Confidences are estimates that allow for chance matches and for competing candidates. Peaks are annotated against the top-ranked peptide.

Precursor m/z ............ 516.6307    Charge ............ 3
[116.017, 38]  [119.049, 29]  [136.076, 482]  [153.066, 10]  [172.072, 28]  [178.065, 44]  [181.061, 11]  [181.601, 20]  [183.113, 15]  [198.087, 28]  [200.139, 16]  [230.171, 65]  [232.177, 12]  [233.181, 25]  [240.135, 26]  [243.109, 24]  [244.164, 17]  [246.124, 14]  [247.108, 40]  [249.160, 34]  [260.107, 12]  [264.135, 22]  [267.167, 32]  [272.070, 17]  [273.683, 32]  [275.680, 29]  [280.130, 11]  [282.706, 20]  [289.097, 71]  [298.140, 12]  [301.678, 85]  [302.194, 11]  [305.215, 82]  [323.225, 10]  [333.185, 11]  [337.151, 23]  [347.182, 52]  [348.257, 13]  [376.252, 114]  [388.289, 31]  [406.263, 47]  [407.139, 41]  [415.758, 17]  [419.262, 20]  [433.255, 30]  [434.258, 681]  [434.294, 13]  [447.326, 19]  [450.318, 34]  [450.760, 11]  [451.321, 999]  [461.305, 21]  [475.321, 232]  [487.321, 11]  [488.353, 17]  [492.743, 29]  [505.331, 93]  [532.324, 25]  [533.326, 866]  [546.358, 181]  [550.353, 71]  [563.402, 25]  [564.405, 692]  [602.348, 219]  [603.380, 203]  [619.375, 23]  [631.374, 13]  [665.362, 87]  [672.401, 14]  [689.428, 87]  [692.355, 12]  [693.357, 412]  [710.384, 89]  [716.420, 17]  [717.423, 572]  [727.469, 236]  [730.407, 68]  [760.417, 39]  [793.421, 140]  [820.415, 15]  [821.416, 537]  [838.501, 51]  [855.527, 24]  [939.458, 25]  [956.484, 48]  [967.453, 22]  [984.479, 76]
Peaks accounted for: 136.076 = immonium Y | 260.107 = internal VC(cam) | 282.706 = y2^2 | 289.097 = internal C(cam)Q | 305.215 = cleaved tag | 406.263 = a1 | 434.258 = b1 | 434.294 = y1-17 | 451.321 = y1 | 505.331 = a2 | 533.326 = b2 | 564.405 = y2 | 665.362 = a3 | 693.357 = b3 | 727.469 = y3 | 793.421 = a4 | 821.416 = b4 | 838.501 = y4-17 | 855.527 = y4 | 956.484 = a5 | 967.453 = b5-17 | 984.479 = b5
Peptide call: (tmtpro)-EVC(cam)QYLK(tmtpro), probability 98%
Modifications: a TMTpro tag on the N-terminus, carbamidomethylation on C3 and a TMTpro tag on K7 | Chemical formula: C57[13C]14H116N12[15N]4O19S | Theoretical neutral mass: 1546.8674 Da | Share of listed intensity explained: 64% | Cleavages seen: 6 of 6 | Source protein: Lysosomal Pro-X carboxypeptidase (Prcp, Q7TMR0) | Protein positions: 306-312 | Taxon: Mus musculus | Measured neutral mass: 1546.870 Da

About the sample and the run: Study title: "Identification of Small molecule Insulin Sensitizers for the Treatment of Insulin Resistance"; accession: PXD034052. The biological material was derived from Mus musculus. Conditions of this sample: multiplex: pooled TMTpro-16plex channels of mixed experimental conditions. The digestion used trypsin. Setup: Orbitrap Eclipse, HCD.